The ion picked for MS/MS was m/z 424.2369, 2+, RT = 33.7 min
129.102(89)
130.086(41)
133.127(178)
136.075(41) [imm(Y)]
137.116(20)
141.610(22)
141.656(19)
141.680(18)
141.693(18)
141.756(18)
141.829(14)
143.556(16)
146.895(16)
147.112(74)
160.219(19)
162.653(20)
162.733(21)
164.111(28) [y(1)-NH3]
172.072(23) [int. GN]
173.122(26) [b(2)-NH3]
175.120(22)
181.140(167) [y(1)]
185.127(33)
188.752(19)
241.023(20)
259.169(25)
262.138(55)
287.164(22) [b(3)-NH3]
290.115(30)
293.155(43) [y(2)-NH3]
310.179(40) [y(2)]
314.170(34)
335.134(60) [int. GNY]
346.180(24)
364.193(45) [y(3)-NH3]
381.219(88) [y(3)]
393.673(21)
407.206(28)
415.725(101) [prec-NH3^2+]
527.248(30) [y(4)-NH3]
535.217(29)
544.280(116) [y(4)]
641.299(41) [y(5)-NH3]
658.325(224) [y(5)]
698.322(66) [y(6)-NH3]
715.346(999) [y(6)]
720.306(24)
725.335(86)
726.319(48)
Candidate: K(+4.03)GNYAER(+6.02) 99%
Modifications: a SILAC label on K1 and a heavy SILAC label on R7
Theoretical neutral mass: 846.4593 Da
Precursor error: -0.1 ppm
Intensity explained: 66%
Backbone bonds with an ion: 6 of 6
Observed mass: 846.459 Da
Residues the ladder does not order: none

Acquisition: Sampled organism(s): Homo sapiens. Triplex SILAC HEK293T, PP7-tagged RNA baits captured with PCP-3xFLAG on M2 FLAG beads; on-bead DTT reduction and trypsin digestion; 50 cm PepMap C18 nano-LC, 180 min gradient; Orbitrap Fusion. Experimental condition: strain: HEK293T; material: cells; extract: FLAG pull-down of PP7-tagged RNA. For digestion, trypsin was used. Instrument and fragmentation method: Orbitrap Fusion, HCD.